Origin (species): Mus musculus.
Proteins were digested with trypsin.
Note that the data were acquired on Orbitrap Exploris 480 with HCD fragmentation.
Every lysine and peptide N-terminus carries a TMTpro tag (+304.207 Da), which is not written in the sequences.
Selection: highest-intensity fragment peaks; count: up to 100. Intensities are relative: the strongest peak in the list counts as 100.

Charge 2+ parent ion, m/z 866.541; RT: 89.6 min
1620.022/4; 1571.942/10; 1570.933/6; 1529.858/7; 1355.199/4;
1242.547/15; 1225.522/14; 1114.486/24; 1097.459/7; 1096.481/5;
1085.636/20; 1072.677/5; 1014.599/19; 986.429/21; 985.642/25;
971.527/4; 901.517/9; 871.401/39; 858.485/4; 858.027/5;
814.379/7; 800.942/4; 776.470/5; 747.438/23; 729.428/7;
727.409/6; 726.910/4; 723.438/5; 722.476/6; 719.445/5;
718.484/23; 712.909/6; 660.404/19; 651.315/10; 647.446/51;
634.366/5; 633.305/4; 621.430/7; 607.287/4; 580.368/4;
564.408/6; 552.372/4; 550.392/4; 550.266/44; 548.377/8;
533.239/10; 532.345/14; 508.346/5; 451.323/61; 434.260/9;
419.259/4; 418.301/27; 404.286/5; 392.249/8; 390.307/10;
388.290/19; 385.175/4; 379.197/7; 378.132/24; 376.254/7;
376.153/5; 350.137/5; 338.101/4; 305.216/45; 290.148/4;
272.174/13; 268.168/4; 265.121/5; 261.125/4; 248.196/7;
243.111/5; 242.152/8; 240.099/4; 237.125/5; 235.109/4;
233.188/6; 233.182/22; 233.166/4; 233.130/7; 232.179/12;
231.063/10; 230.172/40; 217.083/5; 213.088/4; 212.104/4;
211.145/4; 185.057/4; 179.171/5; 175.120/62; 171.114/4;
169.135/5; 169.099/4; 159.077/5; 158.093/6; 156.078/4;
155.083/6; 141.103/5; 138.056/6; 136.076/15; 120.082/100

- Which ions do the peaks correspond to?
  y1 +K (451.323) | y2 +V (550.392) | y3 +P (647.446) | y4 +A (718.484) | y7 +PGL (985.642) | y8 +S (1072.677) | b1 +L (418.301) | b2 +N (532.345) | b3 +Q (660.404) | b4 +S (747.438) | b6 +PG (901.517) | b7 +L (1014.599) | b8 +A (1085.636) | b4-H2O (729.428) | a1 (390.307) | a4 (719.445) | parent-NH3^2+ (858.027) | internal-GLA (242.152) | internal-PGL (268.168) | tag ion (305.216)

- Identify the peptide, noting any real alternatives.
  LNQSPGLAPVK
Confidence in the match: high

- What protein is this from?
  Activity-dependent neuroprotector homeobox protein (Adnp, Q9Z103), residues 705 to 715.

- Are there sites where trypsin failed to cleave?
  Zero.